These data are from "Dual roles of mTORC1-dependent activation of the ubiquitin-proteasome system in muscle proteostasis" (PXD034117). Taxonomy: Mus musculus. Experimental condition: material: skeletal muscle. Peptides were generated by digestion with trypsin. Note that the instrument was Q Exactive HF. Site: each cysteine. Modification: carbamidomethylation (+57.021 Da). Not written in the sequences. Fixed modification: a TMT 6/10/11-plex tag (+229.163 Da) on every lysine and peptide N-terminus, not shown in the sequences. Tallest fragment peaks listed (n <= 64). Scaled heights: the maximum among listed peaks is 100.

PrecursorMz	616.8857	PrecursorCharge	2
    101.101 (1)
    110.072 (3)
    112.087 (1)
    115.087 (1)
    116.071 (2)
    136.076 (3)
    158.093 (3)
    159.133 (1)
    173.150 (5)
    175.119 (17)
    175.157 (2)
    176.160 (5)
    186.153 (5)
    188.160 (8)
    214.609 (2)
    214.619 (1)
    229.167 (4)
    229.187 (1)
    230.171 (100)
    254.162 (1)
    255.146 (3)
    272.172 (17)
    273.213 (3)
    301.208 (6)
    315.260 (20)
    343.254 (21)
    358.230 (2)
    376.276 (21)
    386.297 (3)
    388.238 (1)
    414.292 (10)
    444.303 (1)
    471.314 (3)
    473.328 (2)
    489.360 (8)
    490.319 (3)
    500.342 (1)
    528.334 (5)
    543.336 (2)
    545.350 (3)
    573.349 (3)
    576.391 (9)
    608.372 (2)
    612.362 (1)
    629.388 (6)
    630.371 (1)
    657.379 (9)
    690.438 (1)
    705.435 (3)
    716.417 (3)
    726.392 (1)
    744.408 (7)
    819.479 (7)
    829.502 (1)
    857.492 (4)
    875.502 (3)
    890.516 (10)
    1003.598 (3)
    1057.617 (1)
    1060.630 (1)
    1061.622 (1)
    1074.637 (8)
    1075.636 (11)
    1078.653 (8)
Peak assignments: tag ion 230.171, b1 343.254, y1 376.276, a1 315.260, b2 414.292, y6 890.516, b4 657.379, y3 576.391, y2 489.360, b5 744.408, y5 819.479, b3 528.334, b6 857.492, y4 705.435, a2 386.297, a5 716.417, precursor-NH3++ 608.372, b5-H2O 726.392, a6 829.502, a3 500.342
Likeliest peptide: IANESLK (prob. 99%)
PTMs: only the fixed ones
Elemental formula: C49[13C]8H99N11[15N]2O16
Mass error: +2.2 ppm
Matched intensity: 60%
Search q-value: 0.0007
Measured neutral mass: 1231.757 Da
Residues whose order the peaks leave open: none